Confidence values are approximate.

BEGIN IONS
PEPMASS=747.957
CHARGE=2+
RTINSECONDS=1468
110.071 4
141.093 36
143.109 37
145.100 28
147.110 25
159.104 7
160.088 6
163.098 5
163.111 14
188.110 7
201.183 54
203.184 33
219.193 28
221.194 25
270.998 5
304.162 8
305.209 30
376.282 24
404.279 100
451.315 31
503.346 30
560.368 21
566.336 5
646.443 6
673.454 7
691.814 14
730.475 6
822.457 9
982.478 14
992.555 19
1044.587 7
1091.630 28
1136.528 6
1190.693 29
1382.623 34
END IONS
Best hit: [iTRAQ8plex]-VVGLGAQDK[iTRAQ8plex]
Assignment confidence: 99%
Elemental formula: C52[13C]14H115N17[15N]2O19; Matched intensity: 43%; Bond coverage: 7 of 8; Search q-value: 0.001; Neutral mass: 1493.899 Da; Residues whose order the peaks leave open: A6-Q7
Peak labels:
451.315: y1+
566.336: y2+
822.457: y5+
992.555: y7+
1091.630: y8+
404.279: b1+
503.346: b2+
560.368: b3+
673.454: b4+
730.475: b5+
1044.587: b8+
376.282: a1+
305.209: whole tag

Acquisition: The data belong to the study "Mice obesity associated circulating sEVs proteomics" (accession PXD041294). Sample details: organism: Mus musculus; strain: C57BL/6; material: circulating small extracellular vesicles from blood; extract: ultracentrifugation-purified small extracellular vesicles, tryptic peptides; diet: control diet and high fat diet samples mixed (iTRAQ). Protease: trypsin. Spectra from Q Exactive.